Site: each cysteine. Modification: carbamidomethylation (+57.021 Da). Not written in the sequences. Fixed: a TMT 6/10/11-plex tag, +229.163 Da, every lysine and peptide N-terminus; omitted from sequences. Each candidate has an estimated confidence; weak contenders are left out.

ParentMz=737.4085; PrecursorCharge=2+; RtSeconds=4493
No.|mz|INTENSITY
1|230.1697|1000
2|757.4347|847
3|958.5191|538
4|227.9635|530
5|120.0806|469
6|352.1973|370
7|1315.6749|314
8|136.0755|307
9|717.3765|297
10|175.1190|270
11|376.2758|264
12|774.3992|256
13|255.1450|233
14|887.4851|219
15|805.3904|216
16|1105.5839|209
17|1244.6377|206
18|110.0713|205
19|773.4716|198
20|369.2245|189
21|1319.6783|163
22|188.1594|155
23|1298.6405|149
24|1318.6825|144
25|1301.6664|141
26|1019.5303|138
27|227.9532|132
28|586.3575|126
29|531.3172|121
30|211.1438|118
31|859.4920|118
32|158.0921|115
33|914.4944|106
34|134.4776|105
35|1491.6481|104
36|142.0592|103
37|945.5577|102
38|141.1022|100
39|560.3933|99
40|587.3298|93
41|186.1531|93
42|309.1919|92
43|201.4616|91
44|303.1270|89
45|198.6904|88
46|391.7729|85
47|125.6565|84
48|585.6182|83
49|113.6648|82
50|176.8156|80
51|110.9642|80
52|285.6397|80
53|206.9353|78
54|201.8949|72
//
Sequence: PQFDGLAFPPR
Confidence: confident
Formula: C67[13C]4H105N16[15N]O17; Theoretical neutral mass: 1472.7979 Da; Bonds covered: 7 of 10; Precursor neutral mass: 1472.802 Da; Stretches of unproven order: P1-Q2, F3-D4
Peak annotations:
y1	175.1190
y3	369.2245
y5	587.3298
y7	757.4347
y9	1019.5303
b4	717.3765
b5	774.3992
b6	887.4851
b7	958.5191
b8	1105.5839
y1-NH3	158.0921
y2-NH3	255.1450
y3-NH3	352.1973
a6	859.4920
F immonium	120.0806
tag ion	230.1697

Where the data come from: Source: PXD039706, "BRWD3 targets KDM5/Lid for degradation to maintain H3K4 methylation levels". Sample origin: Drosophila melanogaster. Experimental condition: material: embryos; time: 18-24 h after egg laying; extract: anti-HA immunoprecipitation; mixed conditions: BRWD3-HA IP and Oregon-R control IP, 3 replicates each. The digestion used trypsin. Acquisition details: instrument Orbitrap Fusion, fragmentation HCD.